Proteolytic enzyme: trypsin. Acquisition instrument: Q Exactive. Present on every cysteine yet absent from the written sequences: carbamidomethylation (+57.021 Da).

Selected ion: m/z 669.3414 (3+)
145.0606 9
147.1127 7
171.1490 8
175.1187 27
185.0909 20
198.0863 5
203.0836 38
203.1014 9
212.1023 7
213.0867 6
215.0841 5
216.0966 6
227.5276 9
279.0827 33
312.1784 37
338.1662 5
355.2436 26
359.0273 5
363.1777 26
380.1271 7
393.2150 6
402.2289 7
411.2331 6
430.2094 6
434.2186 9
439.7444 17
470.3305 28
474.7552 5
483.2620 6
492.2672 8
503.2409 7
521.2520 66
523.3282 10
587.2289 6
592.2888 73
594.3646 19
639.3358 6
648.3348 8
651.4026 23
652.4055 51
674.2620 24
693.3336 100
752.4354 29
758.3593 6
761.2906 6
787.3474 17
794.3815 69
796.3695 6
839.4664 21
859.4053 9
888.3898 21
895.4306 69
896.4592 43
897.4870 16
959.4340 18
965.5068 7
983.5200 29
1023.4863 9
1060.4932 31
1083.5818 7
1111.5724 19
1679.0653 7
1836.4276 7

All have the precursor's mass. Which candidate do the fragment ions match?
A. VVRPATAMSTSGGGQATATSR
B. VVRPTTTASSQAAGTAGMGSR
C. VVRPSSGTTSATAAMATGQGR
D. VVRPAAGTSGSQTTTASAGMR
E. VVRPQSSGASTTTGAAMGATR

VVRPAAGTSGSQTTTASAGMR, option D.

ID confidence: very strong
Peak labels: internal-SG = 145.0606, a(2) = 171.1490, y(1) = 175.1187, internal-TT-H2O = 185.0909, internal-SQ-H2O = 198.0863, internal-TT = 203.1014, internal-SQ = 216.0966, y(7)-H2O 2+ = 338.1662, b(3) = 355.2436, y(3) = 363.1777, b(9)-H2O 2+ = 411.2331, y(4) = 434.2186, b(10)-H2O 2+ = 439.7444, b(11)-H2O 2+ = 483.2620, b(11) 2+ = 492.2672, y(5)-H2O = 503.2409, y(5) = 521.2520, b(5) = 523.3282, y(6) = 592.2888, b(6) = 594.3646, b(14)-H2O 2+ = 648.3348, b(7) = 651.4026, y(7) = 693.3336, b(8) = 752.4354, y(8) = 794.3815, b(9) = 839.4664, y(9) = 895.4306, b(11)-H2O = 965.5068, b(11) = 983.5200, y(10) = 1023.4863, a(12) = 1083.5818, b(12) = 1111.5724
Another precursor seems to contribute: M(ox)MTATLSCDHR (2+, m/z 669.78): b(2) = 279.0827, y(2) = 312.1784, b(3) = 380.1271, y(5) = 674.2620, y(6) = 787.3474, y(8) = 959.4340